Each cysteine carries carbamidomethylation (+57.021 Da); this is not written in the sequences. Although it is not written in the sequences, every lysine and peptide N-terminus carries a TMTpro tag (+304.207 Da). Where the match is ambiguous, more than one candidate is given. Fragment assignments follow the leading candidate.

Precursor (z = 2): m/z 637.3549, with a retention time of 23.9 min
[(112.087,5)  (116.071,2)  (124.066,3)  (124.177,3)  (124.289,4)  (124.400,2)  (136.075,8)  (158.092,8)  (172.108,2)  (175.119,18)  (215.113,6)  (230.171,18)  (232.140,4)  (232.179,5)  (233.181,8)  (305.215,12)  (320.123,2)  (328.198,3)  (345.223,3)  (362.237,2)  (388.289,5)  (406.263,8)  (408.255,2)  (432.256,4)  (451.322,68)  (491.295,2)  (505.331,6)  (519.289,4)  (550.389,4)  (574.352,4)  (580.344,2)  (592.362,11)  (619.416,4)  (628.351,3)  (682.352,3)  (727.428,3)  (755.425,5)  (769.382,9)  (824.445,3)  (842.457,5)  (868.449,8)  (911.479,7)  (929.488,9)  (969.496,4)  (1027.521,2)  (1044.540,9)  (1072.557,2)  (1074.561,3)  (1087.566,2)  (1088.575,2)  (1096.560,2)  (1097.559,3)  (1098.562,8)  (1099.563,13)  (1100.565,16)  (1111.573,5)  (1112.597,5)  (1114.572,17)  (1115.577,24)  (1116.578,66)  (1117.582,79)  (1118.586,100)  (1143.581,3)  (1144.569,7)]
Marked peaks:
R-NH3 immonium	112.09
Y immonium	136.08
y1-NH3	158.09
y1	175.12
y2-NH3	215.11
y2	232.14
whole tag	305.22
y3-NH3	328.20
y3	345.22
b1	406.26
y4	432.26
b2	505.33
y5	519.29
b3-H2O	574.35
b3	592.36
precursor-H2O++	628.35
y6	682.35
a4	727.43
b4	755.43
y7	769.38
b5-H2O	824.45
b5	842.46
y8	868.45
b6-H2O	911.48
b6	929.49
Likeliest peptide: TVSYSSLGR
Reliability: 99%
Also possible: none found
Modified residues: only the fixed ones | Formula: C49[13C]7H93N13[15N]2O18 | Calculated mass: 1272.6999 Da | Error: -3.6 ppm | Matched intensity: 24% | Bond coverage: 8 of 8 | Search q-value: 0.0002 | From protein: Tetratricopeptide repeat protein 28 (TTC28, Q96AY4) | Residues: 1077-1085

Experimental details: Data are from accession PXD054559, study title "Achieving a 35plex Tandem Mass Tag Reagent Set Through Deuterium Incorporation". Species: Homo sapiens. Cell lysis in 8 M urea/EPPS, reduction (TCEP), alkylation (iodoacetamide), chloroform-methanol precipitation, Lys-C/trypsin digestion, TMTpro/TMTproD labelling with bridge channel, pooling, Sep-Pak desalting; Orbitrap Exploris 480 / Eclipse LC-MS/MS. Recorded for this sample: material: cells. For digestion, trypsin was used. Method used for fragmentation: HCD.